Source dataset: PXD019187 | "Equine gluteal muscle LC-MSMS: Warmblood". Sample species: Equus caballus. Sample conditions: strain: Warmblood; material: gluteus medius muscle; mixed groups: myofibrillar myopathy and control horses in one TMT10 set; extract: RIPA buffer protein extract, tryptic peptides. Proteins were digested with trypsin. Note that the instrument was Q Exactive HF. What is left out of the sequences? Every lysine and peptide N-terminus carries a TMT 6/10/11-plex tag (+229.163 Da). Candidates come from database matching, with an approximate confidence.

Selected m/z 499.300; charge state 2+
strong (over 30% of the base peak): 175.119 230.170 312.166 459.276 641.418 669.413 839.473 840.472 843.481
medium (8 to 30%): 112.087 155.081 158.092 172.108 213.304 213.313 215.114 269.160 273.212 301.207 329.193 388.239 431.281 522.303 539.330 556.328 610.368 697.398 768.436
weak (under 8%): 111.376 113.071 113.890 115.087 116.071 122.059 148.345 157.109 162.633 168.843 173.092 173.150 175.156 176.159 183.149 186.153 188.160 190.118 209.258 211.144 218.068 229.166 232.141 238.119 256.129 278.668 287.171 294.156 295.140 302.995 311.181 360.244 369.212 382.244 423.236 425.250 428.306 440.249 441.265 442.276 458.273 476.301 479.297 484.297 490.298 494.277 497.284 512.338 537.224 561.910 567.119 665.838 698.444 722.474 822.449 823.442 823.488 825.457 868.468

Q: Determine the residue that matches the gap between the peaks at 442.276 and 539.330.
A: The step is 97.054; proline (P) has residue mass 97.053 and matches it.

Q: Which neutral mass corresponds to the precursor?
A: 996.585 Da, from (m/z − 1.00728) × 2.

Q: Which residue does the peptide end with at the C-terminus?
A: Arginine, R.

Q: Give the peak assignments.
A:
175.119 y1 +R
232.141 y2 +G
329.193 y3 +P
442.276 y4 +L
539.330 y5 +P
610.368 y6 +A
697.398 y7 +S
301.207 b1 +A
388.239 b2 +S
459.276 b3 +A
556.328 b4 +P
669.413 b5 +L
823.488 b7 +PG
157.109 y1-H2O
158.092 y1-NH3
215.114 y2-NH3
311.181 y3-H2O
312.166 y3-NH3
425.250 y4-NH3
522.303 y5-NH3
441.265 b3-H2O
273.212 a1
360.244 a2
431.281 a3
641.418 a5
490.298 parent-H2O++
155.081 PG internal
183.149 PL-CO internal
211.144 PL internal
238.119 SAP-H2O internal
256.129 SAP internal
369.212 SAPL internal
112.087 imm R-NH3
230.170 tag ion

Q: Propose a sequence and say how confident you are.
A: ASAPLPGR - very high

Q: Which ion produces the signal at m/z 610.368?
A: Peak at m/z 610.368, assigned y6: the last 6 residues (APLPGR), charge 1+.

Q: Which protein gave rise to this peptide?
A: Heat shock protein beta-6 (HSPB6, A0A3Q2HPI8), residues 15 to 22.